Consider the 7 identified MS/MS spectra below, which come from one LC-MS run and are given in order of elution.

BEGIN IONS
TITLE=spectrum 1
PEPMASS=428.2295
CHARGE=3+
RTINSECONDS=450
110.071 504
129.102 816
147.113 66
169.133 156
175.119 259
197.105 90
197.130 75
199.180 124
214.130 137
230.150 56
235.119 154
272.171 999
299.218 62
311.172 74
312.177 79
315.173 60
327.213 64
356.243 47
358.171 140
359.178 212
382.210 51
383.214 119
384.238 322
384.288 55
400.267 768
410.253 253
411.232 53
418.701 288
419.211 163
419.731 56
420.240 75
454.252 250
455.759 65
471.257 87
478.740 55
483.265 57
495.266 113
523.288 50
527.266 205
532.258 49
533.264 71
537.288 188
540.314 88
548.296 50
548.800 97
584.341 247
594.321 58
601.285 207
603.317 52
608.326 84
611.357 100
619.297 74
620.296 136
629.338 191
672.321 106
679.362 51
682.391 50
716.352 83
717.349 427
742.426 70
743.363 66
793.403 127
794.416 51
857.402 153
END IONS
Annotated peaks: 175.119 y1 +R, 312.177 y2 +H, 383.214 y3 +A, 454.252 y4 +A, 601.285 y5 +M(ox), 672.321 y6 +A, 743.363 y7 +A, 857.402 y8 +N, 478.740 y9++ +V, 527.266 y10++ +P, 230.150 b2 +KT, 540.314 b5 +PVN, 682.391 b7 +AA, 537.288 y5-CH4SO, 608.326 y6-CH4SO, 679.362 y7-CH4SO, 793.403 y8-CH4SO, 495.266 y10-CH4SO++, 523.288 b5-NH3, 594.321 b6-NH3, 311.172 internal PVN, 382.210 internal PVNA, 110.071 Imm-H
Best match: KTPVNAAM(ox)AAHR (0.99)
Precursor error: +4.3 ppm
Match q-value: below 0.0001
Organism: Akkermansia muciniphila

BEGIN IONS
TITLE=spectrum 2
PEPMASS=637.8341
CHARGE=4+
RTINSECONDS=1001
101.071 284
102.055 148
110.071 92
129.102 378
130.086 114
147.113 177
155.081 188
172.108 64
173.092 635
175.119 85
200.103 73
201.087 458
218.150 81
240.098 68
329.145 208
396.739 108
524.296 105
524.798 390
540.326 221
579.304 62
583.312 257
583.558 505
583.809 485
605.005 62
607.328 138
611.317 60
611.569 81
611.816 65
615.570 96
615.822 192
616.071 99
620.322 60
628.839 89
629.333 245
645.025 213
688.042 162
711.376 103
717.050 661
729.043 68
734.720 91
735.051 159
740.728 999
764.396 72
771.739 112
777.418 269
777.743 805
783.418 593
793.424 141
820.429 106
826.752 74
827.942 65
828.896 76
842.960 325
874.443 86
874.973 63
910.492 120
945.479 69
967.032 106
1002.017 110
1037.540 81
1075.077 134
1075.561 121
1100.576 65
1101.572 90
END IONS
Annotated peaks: 147.113 y1 +K, 218.150 y2 +A, 396.739 y7++, 874.973 y15++, 910.492 y16++ +A, 607.328 y16+++, 967.032 y17++ +L, 645.025 y17+++, 688.042 y18+++ +E, 1075.077 y19++ +S, 717.050 y19+++, 740.728 y20+++ +A, 783.418 y21+++ +Q, 201.087 b2 +AE, 329.145 b3 +Q, 129.102 y1-H2O, 130.086 y1-NH3, 173.092 a2, 172.108 internal QA-CO, 200.103 internal QA, 101.071 Imm-Q, 102.055 Imm-E
Best match: AEQASELASRQKEQAEYRAALAK (0.90)
Precursor error: +1.2 ppm
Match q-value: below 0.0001
Organism: Akkermansia muciniphila

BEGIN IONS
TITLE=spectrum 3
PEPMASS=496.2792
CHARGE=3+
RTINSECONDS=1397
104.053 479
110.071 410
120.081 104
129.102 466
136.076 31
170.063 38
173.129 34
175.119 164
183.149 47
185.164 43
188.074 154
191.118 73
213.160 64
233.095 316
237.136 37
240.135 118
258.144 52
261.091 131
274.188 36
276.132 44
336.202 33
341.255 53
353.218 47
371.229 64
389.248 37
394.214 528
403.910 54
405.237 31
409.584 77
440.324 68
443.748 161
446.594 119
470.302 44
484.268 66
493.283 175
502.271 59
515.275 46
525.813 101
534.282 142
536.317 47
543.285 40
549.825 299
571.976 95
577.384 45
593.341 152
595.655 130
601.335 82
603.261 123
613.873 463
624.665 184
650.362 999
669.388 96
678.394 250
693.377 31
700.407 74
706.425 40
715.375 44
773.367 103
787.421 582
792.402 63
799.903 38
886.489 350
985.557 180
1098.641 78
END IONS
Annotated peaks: 175.119 y1 +R, 389.248 y3 +TL, 536.317 y4 +F, 593.341 y5 +G, 650.362 y6 +G, 787.421 y7 +H, 394.214 y7++, 886.489 y8 +V, 443.748 y8++, 985.557 y9 +V, 493.283 y9++, 1098.641 y10 +L, 549.825 y10++, 613.873 y11++ +K, 409.584 y11+++, 678.394 y12++ +E, 261.091 b2 +ME, 502.271 b4 +KL, 601.335 b5 +V, 700.407 b6 +V, 669.388 y12-H2O++, 233.095 a2, 185.164 internal LV-CO, 213.160 internal LV, 237.136 internal VH, 240.135 internal EK-H2O, 258.144 internal EK, 336.202 internal VVH, 341.255 internal KLV, 353.218 internal EKL-H2O, 371.229 internal EKL, 440.324 internal KLVV, 104.053 Imm-M, 110.071 Imm-H, 120.081 Imm-F
Best match: MEKLVVHGGFTLR (0.99)
Precursor error: +2.1 ppm
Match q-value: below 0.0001
Organism: Akkermansia muciniphila

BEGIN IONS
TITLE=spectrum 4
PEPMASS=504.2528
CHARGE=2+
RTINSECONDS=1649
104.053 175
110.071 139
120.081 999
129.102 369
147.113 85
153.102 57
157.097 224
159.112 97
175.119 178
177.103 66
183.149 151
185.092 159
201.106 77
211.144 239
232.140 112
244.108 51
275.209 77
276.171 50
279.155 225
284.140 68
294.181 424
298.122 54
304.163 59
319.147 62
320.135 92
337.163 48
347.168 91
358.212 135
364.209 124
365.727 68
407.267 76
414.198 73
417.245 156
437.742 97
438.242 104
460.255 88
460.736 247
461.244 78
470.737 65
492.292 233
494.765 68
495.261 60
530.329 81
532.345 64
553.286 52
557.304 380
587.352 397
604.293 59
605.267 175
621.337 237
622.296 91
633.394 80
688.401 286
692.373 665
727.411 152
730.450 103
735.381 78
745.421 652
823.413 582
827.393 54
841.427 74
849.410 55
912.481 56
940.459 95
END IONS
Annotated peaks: 175.119 y1 +R, 492.292 y4 +GLF, 621.337 y5 +E, 692.373 y6 +A, 823.413 y7 +M, 460.736 y8++ +P, 185.092 b2 +SP, 298.122 b3-H2O, 157.097 a2, 104.053 Imm-M, 120.081 Imm-F
Best match: SPMAEGLFR (0.99)
Precursor error: +0.4 ppm
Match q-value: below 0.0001
Organism: Akkermansia muciniphila
Further peaks fit a co-eluting peptide: QAHIGDIITCHIRESIPTASVKK [z=5] - 147.113 y1, 275.209 y2, 337.163 b3, 532.345 y5, 622.296 b6, 633.394 y6, 730.450 y7, 735.381 b7

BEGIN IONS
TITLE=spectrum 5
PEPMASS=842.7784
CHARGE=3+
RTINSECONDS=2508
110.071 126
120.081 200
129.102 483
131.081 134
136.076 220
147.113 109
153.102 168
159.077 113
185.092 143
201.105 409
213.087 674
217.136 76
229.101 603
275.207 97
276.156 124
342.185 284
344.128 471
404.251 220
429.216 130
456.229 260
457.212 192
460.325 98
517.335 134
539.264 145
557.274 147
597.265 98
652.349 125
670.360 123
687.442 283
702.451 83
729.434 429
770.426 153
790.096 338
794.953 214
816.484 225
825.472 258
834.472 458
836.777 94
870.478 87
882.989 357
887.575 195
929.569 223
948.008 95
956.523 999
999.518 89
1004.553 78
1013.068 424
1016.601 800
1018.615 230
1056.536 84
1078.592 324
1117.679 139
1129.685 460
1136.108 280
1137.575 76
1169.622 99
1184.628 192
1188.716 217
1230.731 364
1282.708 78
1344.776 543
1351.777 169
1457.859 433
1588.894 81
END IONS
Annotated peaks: 147.113 y1 +K, 275.207 y2 +K, 460.325 y4 +GK, 702.451 y6 +LE, 887.575 y8 +GK, 1018.615 y9 +M, 1117.679 y10 +V, 1188.716 y11 +A, 1351.777 y12 +Y, 825.472 y15++ +ANL, 882.989 y16++ +D, 956.523 y17++ +F, 1013.068 y18++ +L, 1078.592 y19++ +M, 1136.108 y20++ +D, 1184.628 y21++ +P, 159.077 b2 +GT, 129.102 y1-H2O, 948.008 y17-NH3++, 1004.553 y18-NH3++, 597.265 b6-H2O, 131.081 a2, 836.777 prec-H2O+++, 344.128 internal PDM, 457.212 internal PDML, 120.081 Imm-F, 136.076 Imm-Y
Best match: GTPDMLFDANLYAVMGKLEGKKK (0.99)
Precursor error: +4.4 ppm
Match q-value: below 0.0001
Organism: Akkermansia muciniphila

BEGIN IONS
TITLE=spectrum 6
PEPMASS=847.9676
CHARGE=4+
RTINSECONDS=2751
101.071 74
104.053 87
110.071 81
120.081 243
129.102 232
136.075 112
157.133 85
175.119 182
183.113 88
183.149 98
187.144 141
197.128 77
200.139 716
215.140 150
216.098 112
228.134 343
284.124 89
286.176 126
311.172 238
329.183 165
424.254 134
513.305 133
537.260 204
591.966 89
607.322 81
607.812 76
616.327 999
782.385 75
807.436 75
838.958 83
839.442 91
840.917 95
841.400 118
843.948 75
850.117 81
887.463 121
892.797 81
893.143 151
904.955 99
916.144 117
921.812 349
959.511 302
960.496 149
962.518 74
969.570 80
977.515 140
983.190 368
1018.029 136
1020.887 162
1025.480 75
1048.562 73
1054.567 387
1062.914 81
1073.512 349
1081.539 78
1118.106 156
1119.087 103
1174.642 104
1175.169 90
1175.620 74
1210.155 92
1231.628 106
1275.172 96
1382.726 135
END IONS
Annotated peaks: 175.119 y1 +R, 1231.628 y10, 616.327 y10++, 840.917 y14++, 904.955 y15++ +K, 1018.029 y17++ +II, 1118.106 y19++ +SL, 1174.642 y20++ +L, 1210.155 y21++ +A, 850.117 y22+++ +E, 892.797 y23+++ +Q, 921.812 y24+++ +S, 959.511 y25+++ +L, 983.190 y26+++ +A, 1020.887 y27+++ +L, 1054.567 y28+++ +T, 228.134 b2 +NI, 329.183 b3 +T, 513.305 b5 +LA, 607.812 y10-NH3++, 311.172 b3-H2O, 424.254 b4-H2O, 200.139 a2, 187.144 internal IT-CO, 197.128 internal IT-H2O, 215.140 internal IT, 216.098 internal SQ, 286.176 internal TLA, 101.071 Imm-Q, 104.053 Imm-M, 136.075 Imm-Y
Best match: NITLALSQEALSLIIKNGYDPQYGARPMRR (0.90)
Precursor error: +9.7 ppm
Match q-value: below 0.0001
Organism: Akkermansia muciniphila

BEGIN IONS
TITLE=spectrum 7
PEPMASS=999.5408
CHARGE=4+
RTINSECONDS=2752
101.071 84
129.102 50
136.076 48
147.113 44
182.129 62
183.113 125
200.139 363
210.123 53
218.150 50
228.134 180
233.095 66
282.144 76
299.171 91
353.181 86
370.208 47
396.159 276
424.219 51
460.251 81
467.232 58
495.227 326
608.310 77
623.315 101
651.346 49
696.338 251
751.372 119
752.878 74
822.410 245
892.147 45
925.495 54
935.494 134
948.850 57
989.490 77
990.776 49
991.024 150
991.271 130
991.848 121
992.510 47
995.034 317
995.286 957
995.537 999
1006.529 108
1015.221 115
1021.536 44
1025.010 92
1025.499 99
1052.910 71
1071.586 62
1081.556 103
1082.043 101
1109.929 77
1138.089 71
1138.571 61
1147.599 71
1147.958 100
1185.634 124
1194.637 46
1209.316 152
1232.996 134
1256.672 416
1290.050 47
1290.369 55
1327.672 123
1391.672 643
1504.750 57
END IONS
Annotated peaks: 147.113 y1 +K, 218.150 y2 +A, 460.251 y4 +NQ, 623.315 y5 +Y, 751.372 y6 +Q, 822.410 y7 +A, 935.494 y8 +L, 1006.529 y9 +A, 989.490 y18++, 1025.010 y19++ +A, 1081.556 y20++ +L, 1138.089 y21++ +L, 1194.637 y22++ +L, 1071.586 y29+++, 1109.929 y30+++ +D, 1185.634 y32+++ +NL, 1209.316 y33+++ +A, 1232.996 y34+++ +A, 1256.672 y35+++ +A, 228.134 b2 +QV, 299.171 b3 +A, 370.208 b4 +A, 129.102 y1-H2O, 210.123 b2-H2O, 282.144 b3-NH3, 353.181 b4-NH3, 424.219 b5-NH3, 651.346 b7-NH3, 101.071 a1, 200.139 a2, 995.034 prec-H2O++++, 995.286 prec-NH3++++, 136.076 Imm-Y, 995.537 prec-NH3++++ isotope
Best match: QVAAANLDVARKQLELLLAGSREEDVAQALAQYNQAK (0.99)
Precursor error: +2.6 ppm
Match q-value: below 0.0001
Organism: Akkermansia muciniphila
Further peaks fit a co-eluting peptide: TMYVIPFCM(ox)GPLDSPLAK [z=2] - 233.095 b2, 396.159 b3, 495.227 b4, 608.310 b5, 1391.672 y13, 1504.750 y14

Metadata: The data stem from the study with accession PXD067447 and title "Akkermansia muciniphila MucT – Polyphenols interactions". The sample was taken from Akkermansia muciniphila ATCC BAA-835. The digest was prepared with trypsin. Tandem mass spectra were obtained on Orbitrap Exploris 480 by means of HCD fragmentation.